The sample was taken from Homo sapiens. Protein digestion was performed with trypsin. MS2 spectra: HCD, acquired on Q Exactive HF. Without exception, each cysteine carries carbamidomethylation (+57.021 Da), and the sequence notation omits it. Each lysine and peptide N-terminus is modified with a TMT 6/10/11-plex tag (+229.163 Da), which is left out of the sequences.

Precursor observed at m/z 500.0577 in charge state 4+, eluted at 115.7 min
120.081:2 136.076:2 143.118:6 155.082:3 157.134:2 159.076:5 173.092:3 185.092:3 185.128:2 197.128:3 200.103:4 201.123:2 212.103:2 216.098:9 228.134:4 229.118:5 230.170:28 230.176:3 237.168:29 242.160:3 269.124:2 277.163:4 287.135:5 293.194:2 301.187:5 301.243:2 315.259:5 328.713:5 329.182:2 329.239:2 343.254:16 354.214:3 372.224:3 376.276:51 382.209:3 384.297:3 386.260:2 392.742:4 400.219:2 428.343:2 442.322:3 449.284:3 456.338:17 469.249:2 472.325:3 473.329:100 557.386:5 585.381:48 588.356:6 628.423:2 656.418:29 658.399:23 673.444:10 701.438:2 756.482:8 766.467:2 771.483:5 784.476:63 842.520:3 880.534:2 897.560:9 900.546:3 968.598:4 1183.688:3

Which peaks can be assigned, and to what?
[(376.276, "y1"), (473.329, "y2"), (237.168, "y2^2"), (588.356, "y3"), (701.438, "y4"), (343.254, "b1"), (456.338, "b2"), (585.381, "b3"), (656.418, "b4"), (784.476, "b5"), (897.560, "b6"), (968.598, "b7"), (1183.688, "b10"), (766.467, "b5-18"), (880.534, "b6-17"), (315.259, "a1"), (428.343, "a2"), (557.386, "a3"), (628.423, "a4"), (756.482, "a5"), (155.082, "internal AT-18"), (157.134, "internal IA-28"), (159.076, "internal TG"), (173.092, "internal AT"), (185.128, "internal IA"), (200.103, "internal AQ"), (201.123, "internal ID-28"), (216.098, "internal TGG"), (228.134, "internal GGI"), (229.118, "internal ID"), (287.135, "internal ATGG"), (329.182, "internal TGGI"), (230.170, "tag ion")]

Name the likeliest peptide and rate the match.
LLEAQIATGGIIDPK
Probability: 99%

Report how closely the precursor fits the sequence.
From the calculated m/z, 500.0566, an error of +2.1 ppm follows.

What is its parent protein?
Desmoplakin (DSP, P15924), residues 2367 to 2381.